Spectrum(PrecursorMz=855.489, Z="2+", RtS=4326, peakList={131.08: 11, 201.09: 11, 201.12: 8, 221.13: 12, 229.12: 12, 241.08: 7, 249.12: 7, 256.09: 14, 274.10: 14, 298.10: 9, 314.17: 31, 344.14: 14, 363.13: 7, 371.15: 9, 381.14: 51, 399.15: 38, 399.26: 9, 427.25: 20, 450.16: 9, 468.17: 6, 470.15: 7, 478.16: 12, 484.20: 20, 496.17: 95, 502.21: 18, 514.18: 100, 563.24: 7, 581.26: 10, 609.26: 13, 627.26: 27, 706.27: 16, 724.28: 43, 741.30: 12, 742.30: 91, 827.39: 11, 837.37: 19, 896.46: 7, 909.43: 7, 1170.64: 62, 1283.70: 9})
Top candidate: AELIIPQESLEIVQK 0.90
Theoretical neutral mass: 1708.9611 Da
Explained intensity: 15%
Bonds covered: 4 of 14
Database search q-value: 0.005
Protein match: Uncharacterized protein (SMACR_07339, A0A8S8ZD72)
Fragment assignments:
| m/z | ion |
|---|---|
| 201.09 | b2 |
| 314.17 | b3 |
| 427.25 | b4 |
| 1170.64 | y10 |
| 1283.70 | y11 |

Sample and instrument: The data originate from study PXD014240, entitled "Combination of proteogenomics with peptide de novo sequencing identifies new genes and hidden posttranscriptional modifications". In terms of species, the sample is from Sordaria macrospora. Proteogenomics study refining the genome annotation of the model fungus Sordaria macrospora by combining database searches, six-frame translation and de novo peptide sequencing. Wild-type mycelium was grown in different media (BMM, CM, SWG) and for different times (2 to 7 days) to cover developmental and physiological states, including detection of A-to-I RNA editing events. The sample: strain: R19027 (wild type); genotype: wild type; genome: PRJNA391581; material: mycelium; time: 7 days; medium: BMM liquid medium; method: trypsin digestion, pH 8. The digest was prepared with trypsin.